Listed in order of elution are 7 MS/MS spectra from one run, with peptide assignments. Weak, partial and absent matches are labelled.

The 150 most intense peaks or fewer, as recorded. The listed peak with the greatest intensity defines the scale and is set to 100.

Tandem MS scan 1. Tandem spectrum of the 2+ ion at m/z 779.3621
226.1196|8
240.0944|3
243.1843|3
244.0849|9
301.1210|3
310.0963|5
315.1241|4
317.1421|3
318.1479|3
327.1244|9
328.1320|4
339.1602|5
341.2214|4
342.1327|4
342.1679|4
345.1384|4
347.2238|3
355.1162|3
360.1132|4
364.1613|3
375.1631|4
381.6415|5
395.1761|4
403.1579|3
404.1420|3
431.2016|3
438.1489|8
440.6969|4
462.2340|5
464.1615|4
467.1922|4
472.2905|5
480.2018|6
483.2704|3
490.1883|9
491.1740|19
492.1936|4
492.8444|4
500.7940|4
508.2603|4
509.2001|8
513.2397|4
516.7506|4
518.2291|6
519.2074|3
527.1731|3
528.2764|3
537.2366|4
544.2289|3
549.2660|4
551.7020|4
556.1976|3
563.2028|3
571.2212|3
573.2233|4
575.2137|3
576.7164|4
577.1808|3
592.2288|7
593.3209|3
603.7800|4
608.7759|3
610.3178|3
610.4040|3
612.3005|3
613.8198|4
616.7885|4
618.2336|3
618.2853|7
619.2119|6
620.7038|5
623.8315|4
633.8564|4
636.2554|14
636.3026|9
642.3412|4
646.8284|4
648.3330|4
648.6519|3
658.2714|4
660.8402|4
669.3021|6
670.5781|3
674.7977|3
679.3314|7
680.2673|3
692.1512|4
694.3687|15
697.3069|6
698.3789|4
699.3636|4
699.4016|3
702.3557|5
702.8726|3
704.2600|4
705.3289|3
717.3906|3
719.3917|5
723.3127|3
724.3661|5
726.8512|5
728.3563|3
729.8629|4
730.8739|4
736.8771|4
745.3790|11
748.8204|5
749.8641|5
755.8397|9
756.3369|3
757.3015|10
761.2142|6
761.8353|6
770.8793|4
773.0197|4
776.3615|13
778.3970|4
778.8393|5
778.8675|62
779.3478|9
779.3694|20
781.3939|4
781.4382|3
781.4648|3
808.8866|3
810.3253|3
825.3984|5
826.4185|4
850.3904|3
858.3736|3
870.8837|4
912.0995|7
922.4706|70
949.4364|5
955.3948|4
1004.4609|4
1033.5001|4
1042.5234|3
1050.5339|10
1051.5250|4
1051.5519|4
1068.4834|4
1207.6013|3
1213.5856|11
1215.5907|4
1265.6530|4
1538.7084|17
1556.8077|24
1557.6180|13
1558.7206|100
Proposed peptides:
1. NETYQPMTFDAIK | 75%
Assigned peaks: 317.1421 (a3) | 327.1244 (b3-H2O) | 345.1384 (b3) | 490.1883 (b4-H2O) | 491.1740 (b4-NH3) | 516.7506 (y9-H2O 2+) | 593.3209 (y5) | 636.2554 (b5) | 694.3687 (y6) | 825.3984 (y7) | 922.4706 (y8) | 1033.5001 (y9-NH3) | 1050.5339 (y9) | 1213.5856 (y10)

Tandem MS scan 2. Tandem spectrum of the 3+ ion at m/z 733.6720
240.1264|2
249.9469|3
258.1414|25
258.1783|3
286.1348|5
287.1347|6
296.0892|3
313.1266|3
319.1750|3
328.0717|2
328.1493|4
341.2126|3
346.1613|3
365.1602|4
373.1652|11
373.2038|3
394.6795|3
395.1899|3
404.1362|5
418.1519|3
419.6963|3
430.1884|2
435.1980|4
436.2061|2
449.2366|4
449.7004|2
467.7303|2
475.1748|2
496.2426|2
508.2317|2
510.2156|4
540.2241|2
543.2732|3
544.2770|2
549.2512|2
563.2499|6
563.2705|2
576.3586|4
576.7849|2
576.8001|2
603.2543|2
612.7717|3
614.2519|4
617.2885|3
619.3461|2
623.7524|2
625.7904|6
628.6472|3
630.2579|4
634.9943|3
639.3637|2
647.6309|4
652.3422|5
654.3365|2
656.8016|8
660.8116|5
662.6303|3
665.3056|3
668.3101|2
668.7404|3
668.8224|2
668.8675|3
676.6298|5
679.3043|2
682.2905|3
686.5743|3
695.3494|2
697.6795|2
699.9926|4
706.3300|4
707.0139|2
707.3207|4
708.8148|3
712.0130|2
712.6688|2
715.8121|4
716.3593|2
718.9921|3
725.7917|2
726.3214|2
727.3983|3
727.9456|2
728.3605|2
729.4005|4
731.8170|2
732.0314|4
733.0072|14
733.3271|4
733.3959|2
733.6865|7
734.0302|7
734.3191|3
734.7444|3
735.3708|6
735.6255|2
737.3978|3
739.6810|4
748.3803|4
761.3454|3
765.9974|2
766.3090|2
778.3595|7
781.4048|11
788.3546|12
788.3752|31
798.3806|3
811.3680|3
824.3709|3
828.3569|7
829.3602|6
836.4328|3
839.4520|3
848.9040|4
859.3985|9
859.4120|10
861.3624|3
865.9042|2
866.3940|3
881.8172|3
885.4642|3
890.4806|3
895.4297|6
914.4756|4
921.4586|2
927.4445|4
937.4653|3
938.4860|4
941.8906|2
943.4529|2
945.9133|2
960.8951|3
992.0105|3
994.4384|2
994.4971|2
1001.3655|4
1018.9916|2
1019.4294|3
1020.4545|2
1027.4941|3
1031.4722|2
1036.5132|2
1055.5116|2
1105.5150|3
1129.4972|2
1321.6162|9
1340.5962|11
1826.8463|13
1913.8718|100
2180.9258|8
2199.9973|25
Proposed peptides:
1. (cam)-DISGLTHGVGWC(cam)APQQGAC(cam)K | 75%
Assigned peaks: 258.1414 (a2) | 286.1348 (b2) | 346.1613 (y6 2+) | 373.1652 (b3) | 394.6795 (y7 2+) | 404.1362 (internal GWC(cam)) | 418.1519 (internal WC(cam)A) | 419.6963 (b8 2+) | 430.1884 (b4) | 435.1980 (y4) | 475.1748 (internal GWC(cam)A) | 510.2156 (y9 2+) | 543.2732 (b5) | 544.2770 (b5 isotope) | 563.2499 (y5) | 603.2543 (y10 2+) | 706.3300 (b13 2+) | 778.3595 (y14 2+) | 788.3752 (y7) | 859.4120 (y8) | 937.4653 (b9) | 994.4971 (b10) | 1019.4294 (y9) | 1340.5962 (b12) | 1826.8463 (y17) | 1913.8718 (y18)

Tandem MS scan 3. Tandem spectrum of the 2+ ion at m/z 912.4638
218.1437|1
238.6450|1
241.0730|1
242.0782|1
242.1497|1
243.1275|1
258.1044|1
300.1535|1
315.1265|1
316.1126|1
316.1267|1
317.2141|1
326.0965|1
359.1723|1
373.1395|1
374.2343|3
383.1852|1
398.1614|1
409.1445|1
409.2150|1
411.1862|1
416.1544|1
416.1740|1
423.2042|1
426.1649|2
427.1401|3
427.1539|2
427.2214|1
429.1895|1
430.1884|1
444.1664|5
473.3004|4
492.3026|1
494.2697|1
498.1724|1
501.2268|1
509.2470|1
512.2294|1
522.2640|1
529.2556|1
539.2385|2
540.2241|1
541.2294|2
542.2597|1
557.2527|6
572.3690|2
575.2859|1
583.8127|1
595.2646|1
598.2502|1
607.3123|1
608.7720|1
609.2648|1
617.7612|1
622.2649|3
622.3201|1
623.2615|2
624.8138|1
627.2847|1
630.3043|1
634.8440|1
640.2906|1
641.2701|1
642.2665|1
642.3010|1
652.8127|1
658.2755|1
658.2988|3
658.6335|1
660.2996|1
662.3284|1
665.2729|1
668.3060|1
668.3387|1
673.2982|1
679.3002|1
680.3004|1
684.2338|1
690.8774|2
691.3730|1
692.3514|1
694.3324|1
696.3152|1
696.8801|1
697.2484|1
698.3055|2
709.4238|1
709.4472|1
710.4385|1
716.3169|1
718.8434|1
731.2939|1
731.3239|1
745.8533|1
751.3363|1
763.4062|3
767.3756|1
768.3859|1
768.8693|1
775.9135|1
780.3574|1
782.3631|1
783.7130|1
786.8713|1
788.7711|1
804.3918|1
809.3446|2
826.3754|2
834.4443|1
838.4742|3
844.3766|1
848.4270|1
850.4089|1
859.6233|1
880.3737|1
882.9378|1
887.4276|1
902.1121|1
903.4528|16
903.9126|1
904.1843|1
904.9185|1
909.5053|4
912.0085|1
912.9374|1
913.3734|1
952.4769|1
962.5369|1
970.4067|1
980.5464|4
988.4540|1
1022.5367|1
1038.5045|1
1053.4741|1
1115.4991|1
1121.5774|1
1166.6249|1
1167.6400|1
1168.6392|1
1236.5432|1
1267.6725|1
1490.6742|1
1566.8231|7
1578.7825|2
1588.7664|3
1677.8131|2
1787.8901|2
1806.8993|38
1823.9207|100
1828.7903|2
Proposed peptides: not identified

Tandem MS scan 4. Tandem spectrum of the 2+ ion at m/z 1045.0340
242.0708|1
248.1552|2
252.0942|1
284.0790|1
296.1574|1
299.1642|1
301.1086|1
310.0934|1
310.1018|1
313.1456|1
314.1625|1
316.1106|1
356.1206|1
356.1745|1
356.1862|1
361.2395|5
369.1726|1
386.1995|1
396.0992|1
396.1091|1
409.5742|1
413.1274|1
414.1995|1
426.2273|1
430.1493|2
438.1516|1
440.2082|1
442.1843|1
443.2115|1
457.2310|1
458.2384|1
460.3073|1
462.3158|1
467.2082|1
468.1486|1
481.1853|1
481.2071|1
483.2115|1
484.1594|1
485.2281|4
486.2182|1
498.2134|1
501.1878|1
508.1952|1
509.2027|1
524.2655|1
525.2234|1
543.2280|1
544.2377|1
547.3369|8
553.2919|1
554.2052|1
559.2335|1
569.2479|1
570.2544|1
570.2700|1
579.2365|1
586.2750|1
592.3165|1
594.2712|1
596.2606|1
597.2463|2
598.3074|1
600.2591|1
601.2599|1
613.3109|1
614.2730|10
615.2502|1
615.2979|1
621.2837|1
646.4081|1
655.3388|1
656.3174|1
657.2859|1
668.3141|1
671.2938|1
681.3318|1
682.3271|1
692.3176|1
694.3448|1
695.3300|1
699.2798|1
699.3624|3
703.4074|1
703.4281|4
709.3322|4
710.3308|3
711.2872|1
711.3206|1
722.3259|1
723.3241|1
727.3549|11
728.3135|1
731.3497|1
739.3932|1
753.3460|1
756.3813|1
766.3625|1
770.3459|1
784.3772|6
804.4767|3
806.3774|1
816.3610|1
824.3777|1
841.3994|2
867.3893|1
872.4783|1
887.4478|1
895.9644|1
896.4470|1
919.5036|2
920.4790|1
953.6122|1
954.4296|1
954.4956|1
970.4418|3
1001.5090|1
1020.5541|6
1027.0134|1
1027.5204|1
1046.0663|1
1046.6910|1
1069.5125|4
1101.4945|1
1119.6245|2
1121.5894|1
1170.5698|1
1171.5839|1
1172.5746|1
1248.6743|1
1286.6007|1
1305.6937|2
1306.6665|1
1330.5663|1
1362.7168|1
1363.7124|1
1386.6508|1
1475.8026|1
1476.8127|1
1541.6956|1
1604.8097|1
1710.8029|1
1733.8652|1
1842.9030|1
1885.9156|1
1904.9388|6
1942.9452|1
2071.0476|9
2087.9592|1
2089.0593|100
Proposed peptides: unknown

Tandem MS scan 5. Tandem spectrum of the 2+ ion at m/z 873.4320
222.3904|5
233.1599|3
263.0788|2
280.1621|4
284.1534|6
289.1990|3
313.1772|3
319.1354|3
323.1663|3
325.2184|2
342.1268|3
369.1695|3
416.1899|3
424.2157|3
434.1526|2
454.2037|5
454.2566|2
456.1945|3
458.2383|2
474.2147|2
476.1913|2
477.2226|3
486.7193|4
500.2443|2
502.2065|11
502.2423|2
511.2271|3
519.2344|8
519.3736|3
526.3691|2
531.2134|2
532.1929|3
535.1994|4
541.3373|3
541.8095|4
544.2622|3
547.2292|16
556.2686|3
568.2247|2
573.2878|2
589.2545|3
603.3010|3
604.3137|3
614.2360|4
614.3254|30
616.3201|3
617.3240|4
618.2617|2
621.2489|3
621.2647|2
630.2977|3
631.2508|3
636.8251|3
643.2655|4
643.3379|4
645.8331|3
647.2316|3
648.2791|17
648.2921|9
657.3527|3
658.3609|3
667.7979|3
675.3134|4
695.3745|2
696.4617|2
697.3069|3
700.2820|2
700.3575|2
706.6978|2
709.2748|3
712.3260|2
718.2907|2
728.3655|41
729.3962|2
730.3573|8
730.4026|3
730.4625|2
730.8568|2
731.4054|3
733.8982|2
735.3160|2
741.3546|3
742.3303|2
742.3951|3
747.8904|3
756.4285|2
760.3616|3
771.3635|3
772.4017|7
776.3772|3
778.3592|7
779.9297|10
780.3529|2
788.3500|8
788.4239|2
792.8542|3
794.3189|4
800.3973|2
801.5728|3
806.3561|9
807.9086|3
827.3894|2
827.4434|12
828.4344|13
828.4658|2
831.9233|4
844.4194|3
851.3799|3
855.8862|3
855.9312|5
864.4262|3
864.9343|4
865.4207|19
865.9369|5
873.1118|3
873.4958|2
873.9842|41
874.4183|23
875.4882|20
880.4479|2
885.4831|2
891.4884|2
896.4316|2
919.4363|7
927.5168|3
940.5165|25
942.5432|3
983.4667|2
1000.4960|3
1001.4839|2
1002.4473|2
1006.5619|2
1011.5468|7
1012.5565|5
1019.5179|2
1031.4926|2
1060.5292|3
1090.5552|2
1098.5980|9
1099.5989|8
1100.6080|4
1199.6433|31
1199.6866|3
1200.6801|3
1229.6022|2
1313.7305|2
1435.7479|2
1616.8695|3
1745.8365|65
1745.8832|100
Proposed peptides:
1. MMNGLTSAIVNPNDLR | 99%
Assigned peaks: 434.1526 (b4) | 500.2443 (y4-NH3) | 547.2292 (b5) | 614.3254 (y5) | 631.2508 (b6-NH3) | 648.2791 (b6) | 718.2907 (b7-NH3) | 728.3655 (y6) | 735.3160 (b7) | 742.3951 (y14 2+) | 778.3592 (a8) | 788.3500 (b8-H2O) | 806.3561 (b8) | 807.9086 (y15 2+) | 827.4434 (y7) | 864.4262 (parent-H2O 2+) | 864.9343 (parent-NH3 2+) | 919.4363 (b9) | 940.5165 (y8) | 1000.4960 (b10-H2O) | 1001.4839 (b10-NH3) | 1011.5468 (y9) | 1012.5565 (y9 isotope) | 1098.5980 (y10) | 1099.5989 (y10 isotope) | 1100.6080 (y10 2nd isotope) | 1199.6433 (y11) | 1229.6022 (b12)

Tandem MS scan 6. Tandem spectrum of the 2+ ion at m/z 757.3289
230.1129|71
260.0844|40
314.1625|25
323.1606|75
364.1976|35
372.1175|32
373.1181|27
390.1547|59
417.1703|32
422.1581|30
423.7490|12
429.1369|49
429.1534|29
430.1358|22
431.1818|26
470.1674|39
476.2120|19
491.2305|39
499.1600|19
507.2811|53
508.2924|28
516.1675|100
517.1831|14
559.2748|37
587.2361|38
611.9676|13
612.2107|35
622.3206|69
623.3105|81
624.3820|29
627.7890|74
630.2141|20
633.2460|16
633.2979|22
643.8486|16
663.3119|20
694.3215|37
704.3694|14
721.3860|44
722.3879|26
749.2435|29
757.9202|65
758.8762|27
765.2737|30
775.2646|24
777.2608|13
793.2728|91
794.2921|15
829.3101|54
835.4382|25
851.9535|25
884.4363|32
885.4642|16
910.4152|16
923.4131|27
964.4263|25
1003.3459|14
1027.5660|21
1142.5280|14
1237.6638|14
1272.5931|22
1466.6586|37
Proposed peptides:
1. C(pyrocam)VEGSNYVDVNFK | 70%
Assigned peaks: 372.1175 (b3) | 422.1581 (internal GSNY) | 429.1369 (b4) | 491.2305 (y8-NH3 2+) | 507.2811 (y4) | 516.1675 (b5) | 612.2107 (b6-H2O) | 622.3206 (y5) | 627.7890 (y11-NH3 2+) | 630.2141 (b6) | 704.3694 (y6-NH3) | 721.3860 (y6) | 722.3879 (y6 isotope) | 765.2737 (a7) | 775.2646 (b7-H2O) | 793.2728 (b7) | 884.4363 (y7) | 1142.5280 (y10)

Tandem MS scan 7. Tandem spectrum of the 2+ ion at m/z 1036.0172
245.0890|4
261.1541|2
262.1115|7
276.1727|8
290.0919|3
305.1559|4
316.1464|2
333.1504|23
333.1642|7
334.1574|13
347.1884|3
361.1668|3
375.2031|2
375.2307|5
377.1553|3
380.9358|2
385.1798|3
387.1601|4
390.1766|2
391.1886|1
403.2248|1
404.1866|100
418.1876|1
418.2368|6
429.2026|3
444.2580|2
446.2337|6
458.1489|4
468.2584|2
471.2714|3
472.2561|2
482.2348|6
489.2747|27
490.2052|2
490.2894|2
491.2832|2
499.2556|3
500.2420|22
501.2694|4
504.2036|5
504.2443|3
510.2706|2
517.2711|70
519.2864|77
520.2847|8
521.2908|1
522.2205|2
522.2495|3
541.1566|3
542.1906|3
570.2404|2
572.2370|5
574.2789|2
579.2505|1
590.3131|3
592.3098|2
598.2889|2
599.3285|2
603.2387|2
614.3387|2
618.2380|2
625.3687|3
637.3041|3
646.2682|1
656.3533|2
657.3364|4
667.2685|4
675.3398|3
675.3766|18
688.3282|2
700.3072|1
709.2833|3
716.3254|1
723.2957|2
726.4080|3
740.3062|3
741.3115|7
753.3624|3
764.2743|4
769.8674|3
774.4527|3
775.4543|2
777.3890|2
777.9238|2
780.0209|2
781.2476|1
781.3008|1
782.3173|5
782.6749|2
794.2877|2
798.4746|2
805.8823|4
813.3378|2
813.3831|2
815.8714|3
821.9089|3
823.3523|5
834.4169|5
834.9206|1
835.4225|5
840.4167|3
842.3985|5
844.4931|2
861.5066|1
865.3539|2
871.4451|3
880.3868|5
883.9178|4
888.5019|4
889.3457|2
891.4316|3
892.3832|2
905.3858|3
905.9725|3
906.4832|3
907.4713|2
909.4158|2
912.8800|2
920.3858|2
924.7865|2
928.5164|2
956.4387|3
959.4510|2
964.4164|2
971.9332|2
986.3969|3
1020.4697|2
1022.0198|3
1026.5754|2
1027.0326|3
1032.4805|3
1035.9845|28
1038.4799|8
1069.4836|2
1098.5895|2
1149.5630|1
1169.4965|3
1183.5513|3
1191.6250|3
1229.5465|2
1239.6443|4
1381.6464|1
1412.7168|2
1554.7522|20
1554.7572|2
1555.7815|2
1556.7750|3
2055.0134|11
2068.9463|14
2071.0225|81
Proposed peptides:
1. NFAAIPYENYNVGVPFAGK | 90%
Assigned peaks: 245.0890 (b2-NH3) | 262.1115 (b2) | 305.1559 (a3) | 333.1504 (b3) | 387.1601 (b4-NH3) | 404.1866 (b4) | 489.2747 (a5) | 499.2556 (b5-H2O) | 500.2420 (b5-NH3) | 504.2036 (internal PYEN) | 517.2711 (b5) | 519.2864 (y5) | 520.2847 (y5 isotope) | 521.2908 (y5 2nd isotope) | 614.3387 (b6) | 667.2685 (internal PYENY) | 675.3766 (y7) | 774.4527 (y8) | 775.4543 (y8 isotope) | 777.3890 (b7) | 834.4169 (y15 2+) | 834.9206 (y15 2+ isotope) | 871.4451 (y9-NH3) | 888.5019 (y9) | 1020.4697 (b9) | 1027.0326 (parent-H2O 2+) | 1183.5513 (b10) | 1554.7522 (y14) | 2071.0225 (parent)

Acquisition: enzyme=trypsin.